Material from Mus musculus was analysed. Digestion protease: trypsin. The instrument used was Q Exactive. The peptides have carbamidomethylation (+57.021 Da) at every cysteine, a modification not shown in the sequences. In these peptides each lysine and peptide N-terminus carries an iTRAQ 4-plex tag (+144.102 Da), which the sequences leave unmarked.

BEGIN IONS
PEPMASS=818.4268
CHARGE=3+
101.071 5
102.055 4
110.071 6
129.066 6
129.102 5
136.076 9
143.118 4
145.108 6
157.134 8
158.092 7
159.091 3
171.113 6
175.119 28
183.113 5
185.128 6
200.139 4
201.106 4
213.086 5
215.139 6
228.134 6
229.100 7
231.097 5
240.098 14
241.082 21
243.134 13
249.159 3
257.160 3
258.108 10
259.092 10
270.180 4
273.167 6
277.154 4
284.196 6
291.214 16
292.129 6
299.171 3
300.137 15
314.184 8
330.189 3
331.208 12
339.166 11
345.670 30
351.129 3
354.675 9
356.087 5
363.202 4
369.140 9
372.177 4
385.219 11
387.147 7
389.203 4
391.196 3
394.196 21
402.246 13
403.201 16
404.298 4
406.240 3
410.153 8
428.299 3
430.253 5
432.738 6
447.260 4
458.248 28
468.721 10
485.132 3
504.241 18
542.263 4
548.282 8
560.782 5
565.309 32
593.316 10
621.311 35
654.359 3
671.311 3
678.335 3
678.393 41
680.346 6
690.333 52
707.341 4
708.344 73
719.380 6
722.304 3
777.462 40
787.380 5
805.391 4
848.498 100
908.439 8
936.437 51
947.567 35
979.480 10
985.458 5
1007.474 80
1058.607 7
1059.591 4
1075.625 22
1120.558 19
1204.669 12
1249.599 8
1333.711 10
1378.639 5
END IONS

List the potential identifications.
QGQYSPMAIEEQVAVIYAGVR [99%]

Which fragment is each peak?
  101.07 immonium Q
  102.06 immonium E
  129.07 internal-AG
  136.08 immonium Y
  143.12 internal-VA-CO
  145.11 whole tag
  157.13 internal-AI-CO
  158.09 y1-NH3
  171.11 internal-VA
  175.12 y1
  185.13 internal-AI
  200.14 internal-QV-CO
  201.11 internal-PM-CO
  215.14 internal-IE-CO
  228.13 internal-QV
  229.10 internal-PM
  231.10 internal-EE-CO
  240.10 internal-EQ-H2O
  241.08 internal-EE-H2O
  243.13 internal-IE
  249.16 internal-IY-CO
  257.16 y2-NH3
  258.11 internal-EQ
  259.09 internal-EE
  270.18 internal-VAV
  273.17 b1
  277.15 internal-IY
  284.20 internal-AVI
  292.13 internal-QY
  299.17 internal-QVA
  300.14 internal-PMA
  314.18 y3-NH3
  330.19 b2
  331.21 y3
  372.18 internal-IEE
  385.22 y4-NH3
  391.20 internal-YAGV
  402.25 y4
  430.25 a3
  447.26 internal-AVIY
  458.25 b3
  542.26 internal-PMAIE
  548.28 y5-NH3
  565.31 y5
  593.32 a4
  621.31 b4
  671.31 internal-PMAIEE
  678.39 y6
  680.35 a5
  690.33 b5-H2O
  708.34 b5
  777.46 y7
  787.38 b6-H2O
  805.39 b6
  848.50 y8
  908.44 a7
  936.44 b7
  947.57 y9
  979.48 a8
  1007.47 b8
  1058.61 y10-NH3
  1075.63 y10
  1120.56 b9
  1204.67 y11
  1249.60 b10
  1333.71 y12
  1378.64 b11

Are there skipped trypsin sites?
No, none.

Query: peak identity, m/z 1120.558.
m/z 1120.558 is labelled b9, which refers to the first 9 residues (QGQYSPMAI), charge 1+.